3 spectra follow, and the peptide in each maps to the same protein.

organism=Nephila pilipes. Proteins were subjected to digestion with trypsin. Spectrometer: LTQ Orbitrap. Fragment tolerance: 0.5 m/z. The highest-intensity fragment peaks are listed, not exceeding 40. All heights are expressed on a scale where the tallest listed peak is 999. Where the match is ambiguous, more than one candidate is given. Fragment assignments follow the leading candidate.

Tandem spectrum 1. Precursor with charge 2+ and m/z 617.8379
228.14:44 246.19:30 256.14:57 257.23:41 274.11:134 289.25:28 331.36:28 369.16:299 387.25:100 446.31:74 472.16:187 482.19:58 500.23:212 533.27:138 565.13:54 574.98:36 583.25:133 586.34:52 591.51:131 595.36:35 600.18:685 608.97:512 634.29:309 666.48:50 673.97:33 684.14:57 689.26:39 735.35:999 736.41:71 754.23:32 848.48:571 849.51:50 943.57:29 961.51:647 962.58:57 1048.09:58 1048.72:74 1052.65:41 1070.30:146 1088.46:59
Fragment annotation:
  331.36 y3 +ALK
  446.31 y4 +D
  533.27 y5 +S
  634.29 y6 +T
  735.35 y7 +T
  848.48 y8 +L
  961.51 y9 +L
  274.11 b2 +WS
  387.25 b3 +L
  500.23 b4 +L
  1088.46 b10
  943.57 y9-H2O
  256.14 b2-H2O
  369.16 b3-H2O
  482.19 b4-H2O
  583.25 b5-H2O
  246.19 a2
  472.16 a4 or y9-H2O(2+)
  608.97 p-H2O(2+)
  736.41 y7 M+1
  849.51 y8 M+1
  962.58 y9 M+1
Top hit: WSLLTTSDALK
Probability correct: 99%

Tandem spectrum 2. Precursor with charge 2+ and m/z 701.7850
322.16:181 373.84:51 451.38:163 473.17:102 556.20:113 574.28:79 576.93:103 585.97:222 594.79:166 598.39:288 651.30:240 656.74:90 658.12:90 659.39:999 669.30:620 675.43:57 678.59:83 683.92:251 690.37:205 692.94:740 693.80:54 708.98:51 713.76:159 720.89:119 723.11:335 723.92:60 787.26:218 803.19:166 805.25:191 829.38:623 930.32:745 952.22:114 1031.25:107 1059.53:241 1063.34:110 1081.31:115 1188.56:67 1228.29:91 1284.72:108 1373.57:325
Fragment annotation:
  322.16 y2 +FR
  451.38 y3 +E
  598.39 y4 +M[Oxidation]
  669.30 y5 +A
  829.38 y6 +C[Carbamidomethyl]
  930.32 y7 +T
  1059.53 y8 +E
  1188.56 y9 +E
  594.79 y9(2+)
  473.17 b4
  574.28 b5 +T
  805.25 b7 +C[Carbamidomethyl]A
  952.22 b8 +M[Oxidation]
  1081.31 b9 +E
  1228.29 b10 +F
  651.30 y5-H2O
  585.97 y9-H2O(2+)
  556.20 b5-H2O
  787.26 b7-H2O
  1063.34 b9-H2O
  692.94 p-H2O(2+)
Top hit: VDEETC[Carbamidomethyl]AM[Oxidation]EFR
Probability correct: 99%

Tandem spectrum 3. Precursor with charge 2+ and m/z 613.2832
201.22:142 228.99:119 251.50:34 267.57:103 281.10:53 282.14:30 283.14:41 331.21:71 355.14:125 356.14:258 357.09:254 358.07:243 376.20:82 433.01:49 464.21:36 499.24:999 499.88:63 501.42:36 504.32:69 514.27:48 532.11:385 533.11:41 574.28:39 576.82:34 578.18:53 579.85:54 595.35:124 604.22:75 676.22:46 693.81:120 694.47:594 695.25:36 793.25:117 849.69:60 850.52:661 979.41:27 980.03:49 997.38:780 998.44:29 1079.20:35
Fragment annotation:
  464.21 y4
  694.47 y6 +DD
  793.25 y7 +V
  850.52 y8 +G
  997.38 y9 +F
  499.24 y9(2+)
  228.99 b2 +DI
  376.20 b3 +F
  433.01 b4 +G
  532.11 b5 +V
  1079.20 b10
  676.22 y6-H2O
  979.41 y9-H2O
  514.27 b5-H2O
  201.22 a2
  504.32 a5
  604.22 p-H2O(2+)
  533.11 b5 M+1
  998.44 y9 M+1
Top hit: DIFGVDDSTEK
Probability correct: 99%

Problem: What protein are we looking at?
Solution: Uncharacterized protein (AVEN_10361_1, A0A8X6T7G4).

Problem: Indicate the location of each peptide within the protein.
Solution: WSLLTTSDALK (70-80), VDEETCAMEFR (299-309), DIFGVDDSTEK (495-505).

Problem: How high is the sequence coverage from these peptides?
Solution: The sequence coverage is 33 of 845 residues, equal to 4%.